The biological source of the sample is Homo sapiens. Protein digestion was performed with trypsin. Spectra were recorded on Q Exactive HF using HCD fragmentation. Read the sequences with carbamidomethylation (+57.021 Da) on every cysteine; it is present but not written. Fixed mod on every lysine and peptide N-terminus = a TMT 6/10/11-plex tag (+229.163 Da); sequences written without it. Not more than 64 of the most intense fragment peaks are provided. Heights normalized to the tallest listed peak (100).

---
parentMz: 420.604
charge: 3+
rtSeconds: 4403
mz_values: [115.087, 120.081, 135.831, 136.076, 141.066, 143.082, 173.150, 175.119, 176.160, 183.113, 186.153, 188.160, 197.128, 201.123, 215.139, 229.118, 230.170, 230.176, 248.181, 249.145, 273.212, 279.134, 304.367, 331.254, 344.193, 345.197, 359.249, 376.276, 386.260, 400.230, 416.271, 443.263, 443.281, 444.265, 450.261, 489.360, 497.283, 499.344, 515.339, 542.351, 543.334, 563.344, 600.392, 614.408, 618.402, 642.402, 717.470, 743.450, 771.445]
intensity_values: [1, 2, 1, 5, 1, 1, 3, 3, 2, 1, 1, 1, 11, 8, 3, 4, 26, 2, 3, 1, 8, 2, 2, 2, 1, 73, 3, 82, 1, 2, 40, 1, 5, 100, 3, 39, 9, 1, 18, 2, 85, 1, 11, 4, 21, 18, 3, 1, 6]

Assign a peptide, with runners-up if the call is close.
DVVVELK (0.99)

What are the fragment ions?
int VE-CO	201.123
int VE	229.118
intact tag	230.170
b1	345.197
y1-NH3	359.249
y1	376.276
a2	416.271
b2	444.265
y2	489.360
a3	515.339
b3	543.334
y3-H2O	600.392
a4	614.408
y3	618.402
b4	642.402
y4	717.470
a5	743.450
b5	771.445

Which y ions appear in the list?
y1, y2, y3 and y4.

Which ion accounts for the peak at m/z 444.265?
For m/z 444.265, the assignment is b2: the first 2 residues (DV), charge 1+.